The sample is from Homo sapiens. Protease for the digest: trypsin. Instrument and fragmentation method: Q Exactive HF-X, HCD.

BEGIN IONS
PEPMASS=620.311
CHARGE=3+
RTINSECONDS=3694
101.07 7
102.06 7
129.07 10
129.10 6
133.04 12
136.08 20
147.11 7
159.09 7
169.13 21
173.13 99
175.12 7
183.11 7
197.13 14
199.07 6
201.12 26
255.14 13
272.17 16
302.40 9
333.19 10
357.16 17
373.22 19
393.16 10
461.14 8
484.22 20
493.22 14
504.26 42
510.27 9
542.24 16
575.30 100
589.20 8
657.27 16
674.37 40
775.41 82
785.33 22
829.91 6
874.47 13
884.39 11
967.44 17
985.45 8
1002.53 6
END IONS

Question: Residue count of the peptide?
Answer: A total of 17 residues.

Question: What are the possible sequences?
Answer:
  SIPVC[Carbamidomethyl]GQDQVTVAMTPR (99%)

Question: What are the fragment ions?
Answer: 575.30 = y5 | 173.13 = a2 | 775.41 = y7 | 504.26 = y4 | 674.37 = y6 | 201.12 = b2 | 169.13 = int. PV-CO | 373.22 = y3 | 357.16 = int. PVC[Carbamidomethyl] | 967.44 = b9-H2O | 272.17 = y2 | 542.24 = int. PVC[Carbamidomethyl]GQ | 657.27 = int. PVC[Carbamidomethyl]GQD | 197.13 = int. PV | 874.47 = y8 | 255.14 = y2-NH3 | 133.04 = immonium C(cam) | 461.14 = int. C[Carbamidomethyl]GQD | 985.45 = b9 | 175.12 = y1 | 183.11 = b2-H2O | 101.07 = immonium Q | 1002.53 = y9 | 829.91 = y15++

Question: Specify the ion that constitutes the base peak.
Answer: You are looking at y5 at m/z 575.30, which corresponds to the last 5 residues (AMTPR), charge 1+.

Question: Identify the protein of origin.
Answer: Prothrombin (F2, P00734), residues 182 to 198.

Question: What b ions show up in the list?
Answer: b2 and b9.